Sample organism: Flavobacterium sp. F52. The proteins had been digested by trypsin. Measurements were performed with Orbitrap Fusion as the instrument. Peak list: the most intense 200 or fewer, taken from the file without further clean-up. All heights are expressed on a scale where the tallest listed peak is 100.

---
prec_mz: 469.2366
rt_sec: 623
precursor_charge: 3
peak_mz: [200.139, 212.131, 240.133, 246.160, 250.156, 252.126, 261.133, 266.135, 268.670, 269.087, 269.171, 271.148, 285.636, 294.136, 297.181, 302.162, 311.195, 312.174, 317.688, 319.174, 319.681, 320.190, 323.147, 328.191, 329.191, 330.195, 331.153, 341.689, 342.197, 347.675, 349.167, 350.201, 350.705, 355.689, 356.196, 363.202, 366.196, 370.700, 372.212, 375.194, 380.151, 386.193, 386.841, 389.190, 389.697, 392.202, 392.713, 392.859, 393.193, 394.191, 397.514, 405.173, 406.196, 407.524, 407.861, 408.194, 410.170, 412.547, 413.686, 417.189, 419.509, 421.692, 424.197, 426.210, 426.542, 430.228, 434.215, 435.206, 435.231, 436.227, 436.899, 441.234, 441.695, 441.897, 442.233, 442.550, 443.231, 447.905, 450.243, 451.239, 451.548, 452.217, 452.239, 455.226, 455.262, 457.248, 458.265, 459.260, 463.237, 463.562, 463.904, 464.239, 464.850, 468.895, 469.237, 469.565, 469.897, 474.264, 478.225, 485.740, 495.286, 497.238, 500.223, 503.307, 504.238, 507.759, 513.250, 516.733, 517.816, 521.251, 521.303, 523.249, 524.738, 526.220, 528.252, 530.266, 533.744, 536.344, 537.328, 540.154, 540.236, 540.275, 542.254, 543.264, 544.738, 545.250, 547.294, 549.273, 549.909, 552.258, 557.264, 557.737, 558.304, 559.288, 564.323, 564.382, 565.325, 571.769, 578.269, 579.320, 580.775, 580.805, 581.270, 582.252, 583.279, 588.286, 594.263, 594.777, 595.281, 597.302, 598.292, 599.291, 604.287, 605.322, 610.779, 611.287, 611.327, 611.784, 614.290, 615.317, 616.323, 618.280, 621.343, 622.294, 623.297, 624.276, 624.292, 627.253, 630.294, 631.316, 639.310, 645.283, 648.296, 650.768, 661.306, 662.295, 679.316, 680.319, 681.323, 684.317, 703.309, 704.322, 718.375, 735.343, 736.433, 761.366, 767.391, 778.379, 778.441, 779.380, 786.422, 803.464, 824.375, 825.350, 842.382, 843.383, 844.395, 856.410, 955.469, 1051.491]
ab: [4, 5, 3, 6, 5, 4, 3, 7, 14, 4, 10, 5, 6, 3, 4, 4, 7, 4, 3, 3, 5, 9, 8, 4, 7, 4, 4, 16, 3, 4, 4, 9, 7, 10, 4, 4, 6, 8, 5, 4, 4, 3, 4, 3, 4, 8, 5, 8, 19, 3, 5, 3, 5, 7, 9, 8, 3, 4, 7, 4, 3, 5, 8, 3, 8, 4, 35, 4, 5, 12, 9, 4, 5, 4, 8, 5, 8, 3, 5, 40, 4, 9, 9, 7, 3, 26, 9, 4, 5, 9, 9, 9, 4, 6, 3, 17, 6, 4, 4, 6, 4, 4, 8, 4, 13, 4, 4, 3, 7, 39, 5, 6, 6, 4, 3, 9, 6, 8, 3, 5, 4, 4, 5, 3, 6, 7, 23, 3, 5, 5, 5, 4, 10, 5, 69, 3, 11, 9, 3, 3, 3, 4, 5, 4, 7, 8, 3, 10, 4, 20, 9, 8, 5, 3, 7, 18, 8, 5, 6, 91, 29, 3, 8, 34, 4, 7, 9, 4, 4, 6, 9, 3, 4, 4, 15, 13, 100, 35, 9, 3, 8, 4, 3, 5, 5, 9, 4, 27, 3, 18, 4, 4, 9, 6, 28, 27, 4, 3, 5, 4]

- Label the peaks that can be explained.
  246.160 [y2] | 393.193 [y3] | 521.251 [y4] | 261.133 [y4^2] | 622.294 [y5] | 679.316 [y6] | 842.382 [y7] | 421.692 [y7^2] | 955.469 [y8] | 639.310 [y11^2] | 426.542 [y11^3] | 200.139 [b2] | 451.239 [b4] | 564.323 [b5] | 392.713 [b7^2] | 580.775 [b10^2] | 329.191 [y3-CH4SO] | 558.304 [y5-CH4SO] | 604.287 [y5-H2O] | 615.317 [y6-CH4SO] | 661.306 [y6-H2O] | 662.295 [y6-NH3] | 331.153 [y6-H2O^2] | 824.375 [y7-H2O] | 825.350 [y7-NH3] | 389.697 [y7-CH4SO^2] | 1051.491 [y9-H2O] | 594.777 [y10-H2O^2] | 630.294 [y11-H2O^2] | 434.215 [b4-NH3] | 547.294 [b5-NH3] | 355.689 [b6-NH3^2] | 767.391 [b7-NH3] | 571.769 [b10-H2O^2] | 447.905 [precursor-CH4SO^3] | 463.237 [precursor-H2O^3] | 463.562 [precursor-NH3^3] | 469.237 [precursor^3] | 323.147 [internal AHN] | 452.239 [b4 isotope] | 565.325 [b5 isotope] | 595.281 [y10-H2O^2 isotope] | 616.323 [y6-CH4SO isotope] | 623.297 [y5 isotope] | 680.319 [y6 isotope] | 681.323 [y6 2nd isotope] | 843.383 [y7 isotope]

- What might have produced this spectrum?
  KAHNIYGTQM[Oxidation]AR (very strong, 99%)